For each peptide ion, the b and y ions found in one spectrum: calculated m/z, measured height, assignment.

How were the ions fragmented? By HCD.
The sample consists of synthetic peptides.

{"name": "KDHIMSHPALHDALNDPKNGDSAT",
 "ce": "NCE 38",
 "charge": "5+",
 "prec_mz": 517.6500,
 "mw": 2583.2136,
 "ions": {"120.07": [100, "y1"], "191.10": [4, "y2"], "244.13": [6, "b2"], "381.19": [11, "b3"], "423.22": [7, "b11^3"], "425.21": [15, "b7^2"], "461.56": [55, "b12^3"], "473.73": [4, "b8^2"], "485.24": [16, "b13^3"], "494.27": [11, "b4"], "509.25": [15, "b9^2"], "565.79": [8, "b10^2"], "599.29": [15, "b16^3"], "625.31": [9, "b5"], "634.32": [10, "b11^2"], "691.84": [15, "b12^2"], "712.34": [7, "b6"], "712.35": [7, "b19^3"], "727.35": [26, "b13^2"], "783.90": [7, "b14^2"], "840.92": [4, "b15^2"], "849.40": [16, "b7"], "898.43": [14, "b16^2"], "1130.58": [6, "b10"]}}

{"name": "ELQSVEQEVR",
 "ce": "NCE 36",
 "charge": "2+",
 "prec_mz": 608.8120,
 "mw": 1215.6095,
 "ions": {"175.12": [24, "y1"], "243.13": [7, "b2"], "274.19": [35, "y2"], "330.67": [1, "y5^2"], "371.19": [4, "b3"], "403.23": [11, "y3"], "458.22": [1, "b4"], "531.29": [34, "y4"], "660.33": [76, "y5"], "759.40": [34, "y6"], "846.43": [100, "y7"], "974.49": [31, "y8"], "1087.57": [1, "y9"]}}

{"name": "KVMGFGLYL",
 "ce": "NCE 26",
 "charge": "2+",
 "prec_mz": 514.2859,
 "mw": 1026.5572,
 "ions": {"132.10": [35, "y1"], "228.17": [2, "b2"], "295.17": [50, "y2"], "310.66": [1, "b6^2"], "359.21": [5, "b3"], "367.21": [2, "b7^2"], "408.25": [1, "y3"], "416.23": [1, "b4"], "448.74": [1, "b8^2"], "465.27": [1, "y4"], "563.30": [7, "b5"], "612.34": [1, "y5"], "620.32": [13, "b6"], "733.41": [100, "b7"], "800.40": [2, "y7"], "896.47": [53, "b8"]}}

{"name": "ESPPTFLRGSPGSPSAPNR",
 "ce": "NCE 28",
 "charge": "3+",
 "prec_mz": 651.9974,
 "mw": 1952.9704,
 "ions": {"175.12": [2, "y1"], "217.08": [5, "b2"], "321.17": [24, "y6^2"], "364.69": [1, "y7^2"], "386.21": [6, "y3"], "441.73": [12, "y9^2"], "457.25": [5, "y4"], "544.28": [7, "y5"], "591.80": [6, "y12^2"], "641.34": [31, "y6"], "648.34": [15, "y13^2"], "721.88": [16, "y14^2"], "728.37": [3, "y7"], "772.40": [19, "y15^2"], "785.39": [6, "y8"], "820.93": [100, "y16^2"], "869.46": [43, "y17^2"], "882.44": [8, "y9"], "912.97": [2, "y18^2"], "1026.50": [2, "y11"], "1072.54": [2, "b10"], "1313.65": [2, "b13"]}}

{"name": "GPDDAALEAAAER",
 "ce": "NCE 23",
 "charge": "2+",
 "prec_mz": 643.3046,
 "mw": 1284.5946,
 "ions": {"155.08": [12, "b2"], "175.12": [9, "y1"], "270.11": [30, "b3"], "304.16": [9, "y2"], "375.20": [24, "y3"], "385.14": [44, "b4"], "446.24": [29, "y4"], "456.17": [46, "b5"], "517.27": [54, "y5"], "527.21": [40, "b6"], "566.27": [1, "y11^2"], "614.79": [15, "y12^2"], "640.29": [31, "b7"], "646.32": [100, "y6"], "759.40": [99, "y7"], "769.34": [15, "b8"], "830.44": [92, "y8"], "840.37": [9, "b9"], "901.47": [29, "y9"], "911.41": [7, "b10"], "982.45": [3, "b11"], "1016.50": [17, "y10"], "1111.49": [2, "b12"], "1131.53": [14, "y11"]}}

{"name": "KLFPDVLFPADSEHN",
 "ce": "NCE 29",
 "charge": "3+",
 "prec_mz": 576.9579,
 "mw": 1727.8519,
 "ions": {"133.06": [3, "y1"], "270.12": [12, "y2"], "350.71": [2, "b6^2"], "385.16": [100, "y7^2"], "389.25": [4, "b3"], "399.16": [2, "y3"], "407.25": [3, "b7^2"], "458.69": [20, "y8^2"], "480.78": [2, "b8^2"], "486.19": [6, "y4"], "529.31": [1, "b9^2"], "601.22": [14, "y5"], "601.33": [8, "b5"], "672.26": [21, "y6"], "700.40": [48, "b6"], "769.31": [95, "y7"], "813.49": [79, "b7"], "916.38": [11, "y8"], "960.56": [26, "b8"]}}

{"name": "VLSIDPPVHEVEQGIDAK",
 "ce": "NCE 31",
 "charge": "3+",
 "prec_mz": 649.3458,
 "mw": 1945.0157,
 "ions": {"147.11": [22, "y1"], "213.16": [5, "b2"], "218.15": [66, "y2"], "300.19": [3, "b3"], "333.18": [25, "y3"], "446.26": [3, "y4"], "479.77": [7, "b9^2"], "503.28": [14, "y5"], "528.30": [3, "b5"], "544.29": [12, "b10^2"], "563.28": [61, "y10^2"], "593.83": [2, "b11^2"], "612.81": [4, "y11^2"], "625.36": [32, "b6"], "631.34": [11, "y6"], "658.35": [3, "b12^2"], "661.34": [100, "y12^2"], "722.38": [3, "b13^2"], "750.89": [4, "b14^2"], "760.38": [19, "y7"], "767.38": [3, "y14^2"], "821.48": [8, "b8"], "823.92": [2, "y15^2"], "859.45": [23, "y8"], "864.94": [3, "b16^2"], "867.44": [6, "y16^2"], "988.49": [25, "y9"], "1087.58": [2, "b10"], "1125.55": [21, "y10"], "1224.62": [2, "y11"], "1315.69": [1, "b12"], "1321.67": [14, "y12"], "1533.75": [5, "y14"]}}

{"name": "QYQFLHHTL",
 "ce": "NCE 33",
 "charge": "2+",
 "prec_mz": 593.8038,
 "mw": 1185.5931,
 "ions": {"132.10": [6, "y1"], "233.15": [33, "y2"], "292.13": [53, "b2"], "310.68": [5, "y5^2"], "370.21": [100, "y3"], "384.21": [5, "y6^2"], "420.19": [26, "b3"], "477.73": [4, "b7^2"], "507.27": [92, "y4"], "528.26": [17, "b8^2"], "529.77": [7, "y8^2"], "620.35": [34, "y5"], "767.42": [63, "y6"], "817.40": [6, "b6"], "895.48": [31, "y7"], "1058.54": [15, "y8"]}}